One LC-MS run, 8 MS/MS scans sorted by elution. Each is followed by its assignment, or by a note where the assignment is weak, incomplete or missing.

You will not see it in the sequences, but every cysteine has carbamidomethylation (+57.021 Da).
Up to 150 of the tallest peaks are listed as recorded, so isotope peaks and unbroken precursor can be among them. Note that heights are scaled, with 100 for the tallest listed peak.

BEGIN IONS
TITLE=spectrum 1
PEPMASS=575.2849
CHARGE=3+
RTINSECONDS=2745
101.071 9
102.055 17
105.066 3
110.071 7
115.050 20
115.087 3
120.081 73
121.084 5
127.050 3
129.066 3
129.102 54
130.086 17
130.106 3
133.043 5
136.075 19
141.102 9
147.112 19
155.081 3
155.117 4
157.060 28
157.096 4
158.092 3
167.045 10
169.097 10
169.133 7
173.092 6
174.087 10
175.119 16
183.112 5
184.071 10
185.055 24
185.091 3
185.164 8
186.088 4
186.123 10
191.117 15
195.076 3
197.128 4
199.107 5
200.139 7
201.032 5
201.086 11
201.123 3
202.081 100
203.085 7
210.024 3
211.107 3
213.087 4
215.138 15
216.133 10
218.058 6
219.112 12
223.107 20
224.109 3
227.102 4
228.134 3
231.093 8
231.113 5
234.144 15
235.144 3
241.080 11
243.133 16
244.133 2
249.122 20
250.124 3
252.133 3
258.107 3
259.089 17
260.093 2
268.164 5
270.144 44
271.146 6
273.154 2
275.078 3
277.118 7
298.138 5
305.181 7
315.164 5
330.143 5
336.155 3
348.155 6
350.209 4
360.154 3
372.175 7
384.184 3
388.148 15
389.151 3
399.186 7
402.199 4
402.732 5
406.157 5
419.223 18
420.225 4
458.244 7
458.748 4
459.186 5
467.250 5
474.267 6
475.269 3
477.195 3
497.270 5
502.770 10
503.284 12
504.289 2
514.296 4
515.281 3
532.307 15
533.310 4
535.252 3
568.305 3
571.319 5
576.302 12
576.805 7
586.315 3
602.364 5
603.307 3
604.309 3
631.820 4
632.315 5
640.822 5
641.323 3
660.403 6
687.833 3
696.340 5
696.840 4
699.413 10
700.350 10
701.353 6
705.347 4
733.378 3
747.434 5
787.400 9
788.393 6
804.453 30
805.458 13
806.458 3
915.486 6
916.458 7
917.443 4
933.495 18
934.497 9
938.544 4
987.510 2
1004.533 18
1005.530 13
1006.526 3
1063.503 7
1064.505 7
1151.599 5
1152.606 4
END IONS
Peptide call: SNIEEFAEGSKINASK
Match confidence: probable
Calculated monoisotopic mass: 1722.8424 Da | Intensity explained: 62% | Backbone bonds with an ion: 14 of 15 | Taxon: Homo sapiens
Peak labels: 147.11: y1+, 234.14: y2+, 305.18: y3+, 419.22: y4+, 532.31: y5+, 660.40: y6+, 747.43: y7+, 804.45: y8+, 402.73: y8++, 933.50: y9+, 467.25: y9++, 1004.53: y10+, 502.77: y10++, 1151.60: y11+, 640.82: y12++, 705.35: y13++, 202.08: b2+, 315.16: b3+, 129.10: y1-H2O+, 130.09: y1-NH3+, 216.13: y2-H2O+, 402.20: y4-NH3+, 514.30: y5-H2O+, 515.28: y5-NH3+, 915.49: y9-H2O+, 458.24: y9-H2O++, 987.51: y10-NH3+, 631.82: y12-H2O++, 632.32: y12-NH3++, 696.34: y13-H2O++, 184.07: b2-H2O+, 185.06: b2-NH3+, 298.14: b3-NH3+, 174.09: a2+, 158.09: int NA-CO, 173.09: int AE-CO, 186.09: int NA, 191.12: int FA-CO, 200.14: int NI-CO, 201.09: int AE, 215.14: int IE-CO, 219.11: int FA, 228.13: int NI, 241.08: int EE-H2O, 243.13: int IE, 249.12: int EF-CO, 258.11: int AEG, 259.09: int EE, 273.15: int GSK, 277.12: int EF, 330.14: int EFA-H2O, 348.16: int EFA, 372.18: int IEE, 388.15: int EEF-H2O, 406.16: int EEF, 477.20: int EEFA, 102.06: imm(E), 120.08: imm(F), 121.08: imm(F) iso1, 130.11: y1-H2O+ iso1, 203.09: b2+ iso1, 244.13: int IE iso1, 250.12: int EF-CO iso1, 260.09: int EE iso1, 389.15: int EEF-H2O iso1, 420.23: y4+ iso1, 458.75: y9-H2O++ iso1, 533.31: y5+ iso1, 641.32: y12++ iso1, 696.84: y13-H2O++ iso1, 805.46: y8+ iso1, 806.46: y8+ iso2, 934.50: y9+ iso1, 1005.53: y10+ iso1, 1006.53: y10+ iso2, 1152.61: y11+ iso1

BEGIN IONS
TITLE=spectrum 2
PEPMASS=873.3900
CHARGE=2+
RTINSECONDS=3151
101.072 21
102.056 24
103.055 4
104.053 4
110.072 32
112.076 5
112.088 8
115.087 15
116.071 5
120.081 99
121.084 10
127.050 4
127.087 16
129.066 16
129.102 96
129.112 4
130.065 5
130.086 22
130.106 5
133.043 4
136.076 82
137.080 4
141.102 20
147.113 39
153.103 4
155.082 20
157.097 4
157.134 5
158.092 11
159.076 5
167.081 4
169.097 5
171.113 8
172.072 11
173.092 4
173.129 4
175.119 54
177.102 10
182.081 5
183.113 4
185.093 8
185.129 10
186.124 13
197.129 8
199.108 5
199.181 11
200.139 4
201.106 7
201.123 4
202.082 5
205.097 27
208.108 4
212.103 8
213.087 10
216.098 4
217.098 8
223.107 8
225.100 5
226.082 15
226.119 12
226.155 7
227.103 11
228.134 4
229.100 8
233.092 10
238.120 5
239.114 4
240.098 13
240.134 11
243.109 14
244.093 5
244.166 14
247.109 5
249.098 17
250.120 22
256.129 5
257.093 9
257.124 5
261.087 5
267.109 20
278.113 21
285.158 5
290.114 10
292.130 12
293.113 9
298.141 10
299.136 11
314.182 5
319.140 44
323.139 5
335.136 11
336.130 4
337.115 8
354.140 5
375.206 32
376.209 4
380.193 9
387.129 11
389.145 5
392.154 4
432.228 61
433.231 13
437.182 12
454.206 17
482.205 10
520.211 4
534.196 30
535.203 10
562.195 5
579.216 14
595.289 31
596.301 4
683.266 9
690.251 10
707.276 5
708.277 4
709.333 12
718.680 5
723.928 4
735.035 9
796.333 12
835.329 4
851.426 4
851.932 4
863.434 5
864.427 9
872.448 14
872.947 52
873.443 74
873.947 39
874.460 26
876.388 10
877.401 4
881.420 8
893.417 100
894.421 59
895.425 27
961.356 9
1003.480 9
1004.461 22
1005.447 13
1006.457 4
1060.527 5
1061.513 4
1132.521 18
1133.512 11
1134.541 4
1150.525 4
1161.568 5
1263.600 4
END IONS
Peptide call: FGNYNQQPSNYGPMK at M+1
Match confidence: probable
Calculated monoisotopic mass: 1743.7675 Da | Intensity explained: 42% | Backbone bonds with an ion: 9 of 14 | Taxon: Homo sapiens
Peak labels: 147.11: y1+, 375.21: y3+, 432.23: y4+, 595.29: y5+, 709.33: y6+, 893.42: y8+, 205.10: b2+, 319.14: b3+, 482.21: b4+, 129.10: y1-H2O+, 130.09: y1-NH3+, 876.39: y8-NH3+, 579.22: b5-NH3+, 707.28: b6-NH3+, 835.33: b7-NH3+, 177.10: a2+, 454.21: a4+, 299.14: int PSN, 335.14: int GNY, 392.15: int NYN, 520.21: int NYNQ, 101.07: imm(Q), 104.05: imm(M), 120.08: imm(F), 136.08: imm(Y), 121.08: imm(F) iso1, 137.08: imm(Y) iso1, 376.21: y3+ iso1, 433.23: y4+ iso1, 708.28: b6-NH3+ iso1, 894.42: y8+ iso1, 895.43: y8+ iso2

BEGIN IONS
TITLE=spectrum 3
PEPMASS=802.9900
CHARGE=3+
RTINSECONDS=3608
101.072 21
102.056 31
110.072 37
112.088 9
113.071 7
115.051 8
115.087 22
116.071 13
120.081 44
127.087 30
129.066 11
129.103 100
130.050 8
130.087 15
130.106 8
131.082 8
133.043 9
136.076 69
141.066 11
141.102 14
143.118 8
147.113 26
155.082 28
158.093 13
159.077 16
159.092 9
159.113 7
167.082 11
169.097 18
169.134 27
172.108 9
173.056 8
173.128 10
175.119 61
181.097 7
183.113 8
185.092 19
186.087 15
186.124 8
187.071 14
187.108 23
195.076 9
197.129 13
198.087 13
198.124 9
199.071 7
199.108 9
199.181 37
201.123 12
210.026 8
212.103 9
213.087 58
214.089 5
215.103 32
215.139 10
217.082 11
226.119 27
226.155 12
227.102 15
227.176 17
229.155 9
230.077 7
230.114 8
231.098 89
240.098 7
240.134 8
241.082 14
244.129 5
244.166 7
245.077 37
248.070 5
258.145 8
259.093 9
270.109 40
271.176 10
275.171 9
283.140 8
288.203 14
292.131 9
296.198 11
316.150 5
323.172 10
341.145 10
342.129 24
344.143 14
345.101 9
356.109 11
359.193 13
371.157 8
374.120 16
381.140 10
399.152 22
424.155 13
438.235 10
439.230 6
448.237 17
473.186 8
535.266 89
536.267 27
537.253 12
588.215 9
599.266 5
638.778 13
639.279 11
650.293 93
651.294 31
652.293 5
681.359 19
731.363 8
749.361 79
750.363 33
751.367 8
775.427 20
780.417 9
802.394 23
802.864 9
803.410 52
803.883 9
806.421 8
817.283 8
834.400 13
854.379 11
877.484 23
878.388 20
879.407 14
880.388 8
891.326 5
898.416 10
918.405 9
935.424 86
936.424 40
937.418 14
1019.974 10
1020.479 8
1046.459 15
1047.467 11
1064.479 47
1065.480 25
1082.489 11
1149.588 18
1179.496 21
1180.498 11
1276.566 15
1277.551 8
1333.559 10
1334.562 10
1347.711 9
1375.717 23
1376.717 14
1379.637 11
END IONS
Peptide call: VDEEDGGDGQAGPDEGEVDSCLR at M+1
Match confidence: uncertain
Competing matches: VDEEDGGDGQ(+0.98)AGPDEGEVDSCLR (uncertain)
Deamidation and a 13C precursor both add about 1 Da.
Taxon: Homo sapiens
Peak labels (best match): 175.12: y1+, 288.20: y2+, 448.24: y3+, 535.27: y4+, 650.29: y5+, 749.36: y6+, 935.42: y8+, 1179.50: y10+, 638.78: y11++, 1333.56: y12+, 215.10: b2+, 344.14: b3+, 473.19: b4+, 588.22: b5+, 817.28: b8+, 158.09: y1-NH3+, 271.18: y2-NH3+, 918.41: y8-NH3+, 1046.46: y9-H2O+, 187.11: a2+, 316.15: a3+, 226.12: int AGP, 230.08: int DGG, 270.11: int GPD, 341.15: int AGPD, 342.13: int PDE, 345.10: int DGGD, 356.11: int DEE-H2O, 374.12: int DEE, 399.15: int GPDE, 101.07: imm(Q), 102.06: imm(E), 112.09: imm(R-NH3), 133.04: imm(C(cam)), 536.27: y4+ iso1, 639.28: y11++ iso1, 651.29: y5+ iso1, 652.29: y5+ iso2, 750.36: y6+ iso1, 751.37: y6+ iso2, 936.42: y8+ iso1, 1047.47: y9-H2O+ iso1, 1180.50: y10+ iso1, 1334.56: y12+ iso1

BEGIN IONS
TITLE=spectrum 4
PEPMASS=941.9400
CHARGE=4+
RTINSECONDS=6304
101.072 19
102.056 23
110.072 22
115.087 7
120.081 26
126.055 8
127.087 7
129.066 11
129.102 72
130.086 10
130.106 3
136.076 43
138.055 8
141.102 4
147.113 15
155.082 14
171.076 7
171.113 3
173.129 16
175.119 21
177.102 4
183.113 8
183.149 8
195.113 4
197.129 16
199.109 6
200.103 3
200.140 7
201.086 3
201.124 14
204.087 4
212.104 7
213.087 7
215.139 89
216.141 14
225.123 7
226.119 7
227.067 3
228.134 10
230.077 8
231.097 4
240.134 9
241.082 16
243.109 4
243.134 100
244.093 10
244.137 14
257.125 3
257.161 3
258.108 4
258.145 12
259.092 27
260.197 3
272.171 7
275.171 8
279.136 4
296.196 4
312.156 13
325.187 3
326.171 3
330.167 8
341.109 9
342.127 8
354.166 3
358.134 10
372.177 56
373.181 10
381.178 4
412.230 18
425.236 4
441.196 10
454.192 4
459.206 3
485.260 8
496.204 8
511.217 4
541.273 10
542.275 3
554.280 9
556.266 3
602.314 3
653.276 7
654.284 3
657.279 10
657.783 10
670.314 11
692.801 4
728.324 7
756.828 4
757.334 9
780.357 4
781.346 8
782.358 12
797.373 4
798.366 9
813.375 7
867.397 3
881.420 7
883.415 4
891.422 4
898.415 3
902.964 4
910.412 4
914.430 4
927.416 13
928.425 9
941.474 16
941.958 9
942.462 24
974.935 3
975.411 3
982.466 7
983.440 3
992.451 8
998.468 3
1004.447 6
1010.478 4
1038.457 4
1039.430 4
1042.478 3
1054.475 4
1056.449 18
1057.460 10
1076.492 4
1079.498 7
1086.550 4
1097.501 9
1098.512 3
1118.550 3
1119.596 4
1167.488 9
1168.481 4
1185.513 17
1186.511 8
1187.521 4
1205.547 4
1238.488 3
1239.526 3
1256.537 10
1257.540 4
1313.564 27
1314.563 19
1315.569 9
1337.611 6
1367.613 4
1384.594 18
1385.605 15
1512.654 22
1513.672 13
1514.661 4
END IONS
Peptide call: LEELSLSKEGPGPEDTVQDNLGAAGAEEEQEEHQK at M+1
Match confidence: favoured
Competing matches: LEELSLSKEGPGPEDTVQDN(+0.98)LGAAGAEEEQEEHQK (outside chance); LEELSLSKEGPGPEDTVQ(+0.98)DNLGAAGAEEEQEEHQK (outside chance)
Taxon: Homo sapiens
Peak labels (best match): 147.11: y1+, 275.17: y2+, 412.23: y3+, 541.27: y4+, 670.31: y5+, 798.37: y6+, 927.42: y7+, 1056.45: y8+, 1185.51: y9+, 1256.54: y10+, 1313.56: y11+, 657.28: y11++, 1384.59: y12+, 692.80: y12++, 728.32: y13++, 1512.65: y14+, 756.83: y14++, 813.38: y15++, 243.13: b2+, 372.18: b3+, 485.26: b4+, 129.10: y1-H2O+, 130.09: y1-NH3+, 257.16: y2-H2O+, 258.15: y2-NH3+, 780.36: y6-H2O+, 781.35: y6-NH3+, 1038.46: y8-H2O+, 1039.43: y8-NH3+, 1167.49: y9-H2O+, 1239.53: y10-NH3+, 225.12: b2-H2O+, 354.17: b3-H2O+, 554.28: b5-H2O+, 215.14: a2+, 127.09: int GP-CO, 129.07: int GA, 155.08: int GP, 171.11: int LG, 173.13: int LS-CO, 183.11: int LS-H2O, 200.10: int GAA, 200.14: int VQ-CO, 201.09: int AE, 201.12: int LS, 212.10: int GPG, 228.13: int VQ, 230.08: int DN, 231.10: int EE-CO, 241.08: int EE-H2O, 244.09: int QD, 257.13: int GAAG, 258.11: int EQ, 259.09: int EE, 312.16: int ELS-H2O, 330.17: int ELS, 342.13: int PED, 358.13: int QDN, 381.18: int PGPE, 459.21: int EELS, 496.20: int PGPED, 101.07: imm(Q), 102.06: imm(E), 110.07: imm(H), 130.11: y1-H2O+ iso1, 216.14: a2+ iso1, 244.14: b2+ iso1, 373.18: b3+ iso1, 542.28: y4+ iso1, 657.78: y11++ iso1, 757.33: y14++ iso1, 928.43: y7+ iso1, 1057.46: y8+ iso1, 1186.51: y9+ iso1, 1187.52: y9+ iso2, 1257.54: y10+ iso1, 1314.56: y11+ iso1, 1315.57: y11+ iso2, 1385.61: y12+ iso1

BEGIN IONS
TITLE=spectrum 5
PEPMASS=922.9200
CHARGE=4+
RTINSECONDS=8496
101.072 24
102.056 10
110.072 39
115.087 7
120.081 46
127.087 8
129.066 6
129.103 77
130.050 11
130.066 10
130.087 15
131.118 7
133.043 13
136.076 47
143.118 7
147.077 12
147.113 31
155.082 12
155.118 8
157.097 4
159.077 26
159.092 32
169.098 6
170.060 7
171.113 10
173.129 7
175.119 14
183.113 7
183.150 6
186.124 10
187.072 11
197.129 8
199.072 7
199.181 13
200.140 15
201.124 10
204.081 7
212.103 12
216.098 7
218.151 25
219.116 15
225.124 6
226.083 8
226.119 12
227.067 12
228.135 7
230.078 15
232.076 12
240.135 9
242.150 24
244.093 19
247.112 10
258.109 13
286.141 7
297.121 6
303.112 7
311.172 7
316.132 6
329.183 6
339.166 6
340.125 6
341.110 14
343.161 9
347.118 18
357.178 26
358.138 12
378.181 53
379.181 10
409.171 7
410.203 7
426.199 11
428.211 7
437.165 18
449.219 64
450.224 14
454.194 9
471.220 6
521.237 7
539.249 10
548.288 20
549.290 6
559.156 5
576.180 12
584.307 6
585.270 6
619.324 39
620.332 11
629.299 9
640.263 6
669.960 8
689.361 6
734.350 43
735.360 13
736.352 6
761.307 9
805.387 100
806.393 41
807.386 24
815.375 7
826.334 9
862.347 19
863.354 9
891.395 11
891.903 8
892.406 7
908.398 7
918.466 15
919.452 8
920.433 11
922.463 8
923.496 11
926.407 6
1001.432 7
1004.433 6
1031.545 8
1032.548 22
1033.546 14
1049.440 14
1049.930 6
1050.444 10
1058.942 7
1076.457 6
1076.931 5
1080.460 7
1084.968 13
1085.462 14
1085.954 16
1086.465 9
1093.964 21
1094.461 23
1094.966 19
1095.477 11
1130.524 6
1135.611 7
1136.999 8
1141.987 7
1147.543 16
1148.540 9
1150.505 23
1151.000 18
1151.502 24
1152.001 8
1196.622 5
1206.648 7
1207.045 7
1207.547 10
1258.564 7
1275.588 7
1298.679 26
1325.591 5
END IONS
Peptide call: WCNDGKTPGAVNACHLSCSALLQ(+0.98)DNIADAVACAK
Match confidence: favoured
Competing matches: WCNDGKTPGAVNACHLSCSALLQDNIADAVACAK at M+1 (outside chance)
Taxon: Homo sapiens
Peak labels (best match): 147.11: y1+, 218.15: y2+, 378.18: y3+, 449.22: y4+, 548.29: y5+, 619.32: y6+, 734.35: y7+, 805.39: y8+, 918.47: y9+, 1147.54: y11+, 347.12: b2+, 761.31: b6+, 862.35: b7+, 891.40: b16++, 1093.96: b20++, 1150.51: b21++, 1207.05: b22++, 129.10: y1-H2O+, 130.09: y1-NH3+, 200.14: y2-H2O+, 201.12: y2-NH3+, 1130.52: y11-NH3+, 1258.56: y12-H2O+, 559.16: b4-NH3+, 826.33: b15-NH3++, 926.41: b17-NH3++, 1049.44: b19-H2O++, 1084.97: b20-H2O++, 1141.99: b21-NH3++, 101.07: int GA-CO, 127.09: int PG-CO, 129.07: int GA, 143.12: int AV-CO, 155.08: int PG, 159.08: int SA, 171.11: int AV, 186.12: int GK, 187.07: int AD, 204.08: int AC-CO, 226.12: int PGA, 228.14: int NI, 230.08: int ND, 232.08: int AC, 242.15: int AVA, 258.11: int ADA, 286.14: int DAV, 303.11: int ACA, 343.16: int DNI, 357.18: int ADAV, 110.07: imm(H), 133.04: imm(C(cam)), 159.09: imm(W), 379.18: y3+ iso1, 450.22: y4+ iso1, 549.29: y5+ iso1, 620.33: y6+ iso1, 735.36: y7+ iso1, 806.39: y8+ iso1, 863.35: b7+ iso1, 891.90: b16++ iso1, 892.41: b16++ iso2, 1085.46: b20-H2O++ iso1, 1085.95: b20-H2O++ iso2, 1094.46: b20++ iso1, 1094.97: b20++ iso2, 1095.48: b20++ iso3, 1148.54: y11+ iso1, 1151.00: b21++ iso1, 1151.50: b21++ iso2, 1152.00: b21++ iso3, 1207.55: b22++ iso1

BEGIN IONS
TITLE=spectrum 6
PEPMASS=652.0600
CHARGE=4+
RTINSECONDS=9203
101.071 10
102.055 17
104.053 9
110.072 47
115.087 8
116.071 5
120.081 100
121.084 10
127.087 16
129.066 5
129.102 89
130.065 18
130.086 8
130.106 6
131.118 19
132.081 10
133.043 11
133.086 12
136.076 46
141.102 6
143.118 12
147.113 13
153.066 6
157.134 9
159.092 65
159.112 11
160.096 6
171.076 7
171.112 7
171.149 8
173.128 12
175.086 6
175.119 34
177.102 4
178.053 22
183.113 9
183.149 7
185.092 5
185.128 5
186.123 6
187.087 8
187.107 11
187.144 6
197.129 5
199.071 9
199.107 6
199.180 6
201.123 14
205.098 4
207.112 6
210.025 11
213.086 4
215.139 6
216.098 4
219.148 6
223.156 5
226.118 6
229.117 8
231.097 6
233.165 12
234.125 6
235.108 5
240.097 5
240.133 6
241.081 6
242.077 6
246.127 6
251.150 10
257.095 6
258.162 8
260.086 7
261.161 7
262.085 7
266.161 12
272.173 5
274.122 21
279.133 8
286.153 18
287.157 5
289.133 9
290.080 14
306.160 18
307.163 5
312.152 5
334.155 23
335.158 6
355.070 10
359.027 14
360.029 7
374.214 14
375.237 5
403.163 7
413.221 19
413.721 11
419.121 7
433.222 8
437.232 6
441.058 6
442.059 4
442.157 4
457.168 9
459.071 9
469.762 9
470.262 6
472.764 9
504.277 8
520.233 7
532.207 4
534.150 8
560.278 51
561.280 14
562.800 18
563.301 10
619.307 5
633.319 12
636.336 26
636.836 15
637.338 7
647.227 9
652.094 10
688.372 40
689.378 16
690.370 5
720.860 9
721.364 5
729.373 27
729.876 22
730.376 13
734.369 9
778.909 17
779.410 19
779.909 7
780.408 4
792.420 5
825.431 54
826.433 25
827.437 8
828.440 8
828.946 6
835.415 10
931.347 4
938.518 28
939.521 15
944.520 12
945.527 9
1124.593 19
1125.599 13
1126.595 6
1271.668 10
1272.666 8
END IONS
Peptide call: ICEEDN(+0.98)TSVVWFWLHKGEAQR
Match confidence: probable
Calculated monoisotopic mass: 2604.2067 Da | Intensity explained: 60% | Backbone bonds with an ion: 14 of 20 | Taxon: Homo sapiens
Peak labels: 175.12: y1+, 374.21: y3+, 560.28: y5+, 688.37: y6+, 825.43: y7+, 413.22: y7++, 938.52: y8+, 469.76: y8++, 1124.59: y9+, 562.80: y9++, 1271.67: y10+, 636.34: y10++, 729.37: y11++, 778.91: y12++, 274.12: b2+, 403.16: b3+, 532.21: b4+, 647.23: b5+, 286.15: y2-NH3+, 720.86: y11-NH3++, 246.13: a2+, 159.11: int SV-CO, 186.12: int KG, 187.11: int SV, 223.16: int LH-CO, 251.15: int LH, 262.09: int CE-CO, 266.16: int HK, 290.08: int CE, 306.16: int WF-CO, 334.16: int WF, 419.12: int CEE, 433.22: int VWF, 437.23: int WLH, 520.23: int WFW, 534.15: int CEED, 633.32: int WFWL, 101.07: imm(Q), 102.06: imm(E), 110.07: imm(H), 120.08: imm(F), 133.04: imm(C(cam)), 159.09: imm(W), 121.08: imm(F) iso1, 160.10: imm(W) iso1, 287.16: y2-NH3+ iso1, 307.16: int WF-CO iso1, 335.16: int WF iso1, 413.72: y7++ iso1, 470.26: y8++ iso1, 561.28: y5+ iso1, 563.30: y9++ iso1, 636.84: y10++ iso1, 637.34: y10++ iso2, 689.38: y6+ iso1, 721.36: y11-NH3++ iso1, 729.88: y11++ iso1, 730.38: y11++ iso2, 779.41: y12++ iso1, 779.91: y12++ iso2, 780.41: y12++ iso3, 826.43: y7+ iso1, 827.44: y7+ iso2, 828.44: y7+ iso3, 939.52: y8+ iso1, 1125.60: y9+ iso1, 1126.60: y9+ iso2, 1272.67: y10+ iso1

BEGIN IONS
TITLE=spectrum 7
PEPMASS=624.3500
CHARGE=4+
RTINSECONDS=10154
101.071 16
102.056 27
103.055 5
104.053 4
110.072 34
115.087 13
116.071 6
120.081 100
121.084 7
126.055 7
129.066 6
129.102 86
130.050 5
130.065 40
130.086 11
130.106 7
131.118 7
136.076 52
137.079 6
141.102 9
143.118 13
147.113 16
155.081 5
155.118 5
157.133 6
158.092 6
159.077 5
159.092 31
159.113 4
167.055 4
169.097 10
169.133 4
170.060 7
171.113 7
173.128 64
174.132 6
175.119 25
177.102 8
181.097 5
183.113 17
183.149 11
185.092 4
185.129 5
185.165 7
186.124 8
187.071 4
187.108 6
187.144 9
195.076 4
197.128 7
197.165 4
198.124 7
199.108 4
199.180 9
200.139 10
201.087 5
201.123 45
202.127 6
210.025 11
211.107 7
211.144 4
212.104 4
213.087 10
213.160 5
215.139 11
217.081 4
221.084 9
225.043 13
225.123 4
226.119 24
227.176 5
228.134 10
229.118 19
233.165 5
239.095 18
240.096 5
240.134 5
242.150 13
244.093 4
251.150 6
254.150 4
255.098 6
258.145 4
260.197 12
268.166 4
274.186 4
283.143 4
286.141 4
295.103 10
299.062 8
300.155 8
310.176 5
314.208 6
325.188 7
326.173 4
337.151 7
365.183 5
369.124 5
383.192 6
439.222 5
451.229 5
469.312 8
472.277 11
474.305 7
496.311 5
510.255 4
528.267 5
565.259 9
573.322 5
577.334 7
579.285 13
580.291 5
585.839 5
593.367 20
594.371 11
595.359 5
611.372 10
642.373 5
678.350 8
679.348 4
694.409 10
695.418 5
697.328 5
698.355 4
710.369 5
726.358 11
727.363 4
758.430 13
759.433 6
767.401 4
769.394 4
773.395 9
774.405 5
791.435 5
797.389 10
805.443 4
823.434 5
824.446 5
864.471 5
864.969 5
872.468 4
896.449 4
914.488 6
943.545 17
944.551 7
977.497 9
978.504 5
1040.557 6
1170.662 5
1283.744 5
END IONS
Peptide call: SLLQPQVEESVLNLGKFHSIVR at M+1
Match confidence: favoured
Competing matches: SLLQPQ(+0.98)VEESVLNLGKFHSIVR (outside chance); SLLQ(+0.98)PQVEESVLNLGKFHSIVR (outside chance)
Taxon: Homo sapiens
Peak labels (best match): 175.12: y1+, 274.19: y2+, 474.31: y4+, 758.43: y6+, 943.55: y8+, 472.28: y8++, 1170.66: y10+, 585.84: y10++, 1283.74: y11+, 864.47: y15++, 201.12: b2+, 314.21: b3+, 158.09: y1-NH3+, 577.33: y10-NH3++, 791.44: y14-NH3++, 183.11: b2-H2O+, 173.13: a2+, 325.19: int PQV, 101.07: imm(Q), 102.06: imm(E), 110.07: imm(H), 120.08: imm(F), 121.08: imm(F) iso1, 174.13: a2+ iso1, 202.13: b2+ iso1, 759.43: y6+ iso1, 864.97: y15++ iso1, 944.55: y8+ iso1

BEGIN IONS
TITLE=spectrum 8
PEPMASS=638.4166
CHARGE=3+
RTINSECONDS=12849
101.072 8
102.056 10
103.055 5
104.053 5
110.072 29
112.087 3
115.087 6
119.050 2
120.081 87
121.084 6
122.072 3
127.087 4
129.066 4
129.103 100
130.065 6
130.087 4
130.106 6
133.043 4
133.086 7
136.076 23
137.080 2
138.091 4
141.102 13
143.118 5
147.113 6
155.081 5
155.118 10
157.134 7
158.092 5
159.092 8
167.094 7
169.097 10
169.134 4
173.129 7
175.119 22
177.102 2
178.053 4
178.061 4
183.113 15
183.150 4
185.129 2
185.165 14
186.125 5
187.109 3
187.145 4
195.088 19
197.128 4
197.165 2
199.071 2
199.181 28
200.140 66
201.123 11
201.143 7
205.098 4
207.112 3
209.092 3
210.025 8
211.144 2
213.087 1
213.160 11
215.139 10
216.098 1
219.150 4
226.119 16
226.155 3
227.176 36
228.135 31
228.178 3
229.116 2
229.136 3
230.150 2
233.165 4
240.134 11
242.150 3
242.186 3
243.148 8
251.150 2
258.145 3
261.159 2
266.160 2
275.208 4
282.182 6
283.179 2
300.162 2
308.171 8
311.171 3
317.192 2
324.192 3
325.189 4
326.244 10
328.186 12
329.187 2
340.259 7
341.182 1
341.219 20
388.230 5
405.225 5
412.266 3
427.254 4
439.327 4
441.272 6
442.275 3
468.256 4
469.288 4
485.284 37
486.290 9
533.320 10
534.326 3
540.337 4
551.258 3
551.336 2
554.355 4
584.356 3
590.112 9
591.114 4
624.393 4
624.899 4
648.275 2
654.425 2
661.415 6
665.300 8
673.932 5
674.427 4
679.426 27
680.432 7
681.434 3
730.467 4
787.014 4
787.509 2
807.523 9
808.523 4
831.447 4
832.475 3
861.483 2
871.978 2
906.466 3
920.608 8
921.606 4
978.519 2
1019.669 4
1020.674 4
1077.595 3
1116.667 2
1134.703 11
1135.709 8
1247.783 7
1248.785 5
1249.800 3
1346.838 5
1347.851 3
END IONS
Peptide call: NLILIVLDVLKPLGHKK
Match confidence: secure
Calculated monoisotopic mass: 1912.2237 Da | Intensity explained: 41% | Backbone bonds with an ion: 14 of 16 | Taxon: Homo sapiens
Peak labels: 147.11: y1+, 275.21: y2+, 412.27: y3+, 469.29: y4+, 679.43: y6+, 807.52: y7+, 920.61: y8+, 1019.67: y9+, 1134.70: y10+, 1247.78: y11+, 624.39: y11++, 1346.84: y12+, 673.93: y12++, 730.47: y13++, 787.01: y14++, 228.14: b2+, 341.22: b3+, 129.10: y1-H2O+, 130.09: y1-NH3+, 283.18: y5-NH3++, 324.19: b3-NH3+, 200.14: a2+, 308.17: int LGH, 326.24: int LIV, 328.19: int VLD, 340.26: int LIL, 405.23: int PLGH, 427.25: int VLDV, 439.33: int ILIV, 441.27: int IVLD, 533.32: int PLGHK, 110.07: imm(H), 130.11: y1-H2O+ iso1, 201.14: a2+ iso1, 229.14: b2+ iso1, 329.19: int VLD iso1, 442.28: int IVLD iso1, 534.33: int PLGHK iso1, 624.90: y11++ iso1, 680.43: y6+ iso1, 681.43: y6+ iso2, 787.51: y14++ iso1, 808.52: y7+ iso1, 921.61: y8+ iso1, 1020.67: y9+ iso1, 1135.71: y10+ iso1, 1248.79: y11+ iso1, 1347.85: y12+ iso1

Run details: Taxonomy: Homo sapiens. Sample details: material: peripheral blood mononuclear cells; treatment: untreated control; extract: nuclear proteins; method: Q Exactive LC-MS/MS. Ions fragmented via HCD.